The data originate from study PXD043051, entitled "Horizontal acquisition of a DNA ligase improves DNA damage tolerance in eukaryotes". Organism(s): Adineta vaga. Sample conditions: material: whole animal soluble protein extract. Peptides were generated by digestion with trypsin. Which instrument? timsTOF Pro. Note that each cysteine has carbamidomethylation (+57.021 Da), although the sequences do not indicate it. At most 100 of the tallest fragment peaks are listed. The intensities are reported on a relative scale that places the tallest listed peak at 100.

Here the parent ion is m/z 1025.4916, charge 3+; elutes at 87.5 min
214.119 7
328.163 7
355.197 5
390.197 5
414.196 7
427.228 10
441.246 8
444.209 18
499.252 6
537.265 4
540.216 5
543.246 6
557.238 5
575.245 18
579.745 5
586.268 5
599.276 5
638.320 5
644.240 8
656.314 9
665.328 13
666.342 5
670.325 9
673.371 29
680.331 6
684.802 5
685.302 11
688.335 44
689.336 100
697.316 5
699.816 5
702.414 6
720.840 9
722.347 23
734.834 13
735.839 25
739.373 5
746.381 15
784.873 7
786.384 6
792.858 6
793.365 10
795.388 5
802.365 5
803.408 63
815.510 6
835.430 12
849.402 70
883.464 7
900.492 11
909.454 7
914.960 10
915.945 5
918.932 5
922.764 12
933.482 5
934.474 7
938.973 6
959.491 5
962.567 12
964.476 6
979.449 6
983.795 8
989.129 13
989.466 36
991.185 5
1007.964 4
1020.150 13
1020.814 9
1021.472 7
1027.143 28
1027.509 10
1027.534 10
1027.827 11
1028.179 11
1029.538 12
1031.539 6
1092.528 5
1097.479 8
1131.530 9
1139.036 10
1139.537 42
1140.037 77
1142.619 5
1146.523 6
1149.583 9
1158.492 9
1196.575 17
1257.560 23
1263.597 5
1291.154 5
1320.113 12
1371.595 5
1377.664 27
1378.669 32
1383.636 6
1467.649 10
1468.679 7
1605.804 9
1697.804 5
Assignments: [(390.197, "y4"), (537.265, "y5"), (665.328, "y7"), (722.347, "y8"), (835.430, "y9"), (964.476, "y10"), (1092.528, "y12"), (1377.664, "y15"), (689.336, "y15^2+"), (909.454, "y19^2+"), (1158.492, "b11"), (1257.560, "b12"), (1371.595, "b13"), (1697.804, "b16"), (1263.597, "y14-NH3"), (680.331, "y15-H2O^2+"), (1378.669, "y15 iso1")]
Proposed peptide: WIGPN(deam)GSDCGIVNVNIPTSGAEIGGAFGGEK
How sure: leaning